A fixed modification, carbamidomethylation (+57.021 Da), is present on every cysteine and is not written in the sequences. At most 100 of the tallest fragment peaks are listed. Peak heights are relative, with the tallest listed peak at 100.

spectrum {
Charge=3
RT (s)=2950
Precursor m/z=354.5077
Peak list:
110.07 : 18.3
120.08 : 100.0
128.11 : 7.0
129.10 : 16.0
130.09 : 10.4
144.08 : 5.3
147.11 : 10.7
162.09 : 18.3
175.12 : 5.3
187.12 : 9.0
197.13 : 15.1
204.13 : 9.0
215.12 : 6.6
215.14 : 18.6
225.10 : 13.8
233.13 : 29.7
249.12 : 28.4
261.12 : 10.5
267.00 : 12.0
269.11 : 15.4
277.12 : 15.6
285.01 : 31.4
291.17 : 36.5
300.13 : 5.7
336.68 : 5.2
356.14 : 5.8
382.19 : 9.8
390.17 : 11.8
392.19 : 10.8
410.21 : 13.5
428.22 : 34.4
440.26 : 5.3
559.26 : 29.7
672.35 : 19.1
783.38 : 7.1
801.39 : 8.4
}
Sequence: [Acetyl]-AFELMHSGK (prob. 99%)
Modified residues: acetylation on the N-terminus; Mass error: +0.1 ppm; Intensity explained: 77%; Cleavages seen: 7 of 8; Precursor neutral mass: 1060.501 Da; Order not shown by the fragments: A1-F2
What each peak is:
110.07,H immonium
120.08,F immonium
129.10,y1-H2O+
130.09,y1-NH3+
147.11,y1+
204.13,y2+
225.10,internal-HS
233.13,a2+
249.12,internal-FE-CO
261.12,b2+
269.11,internal-MH
277.12,internal-FE
291.17,y3+
336.68,y6++
356.14,internal-MHS
382.19,internal-LMH
390.17,b3+
392.19,y7-H2O++
410.21,y4-H2O+
428.22,y4+
559.26,y5+
672.35,y6+
783.38,y7-H2O+
801.39,y7+

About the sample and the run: This sample is of Homo sapiens origin. The proteins were cleaved with trypsin. Fragmentation: HCD.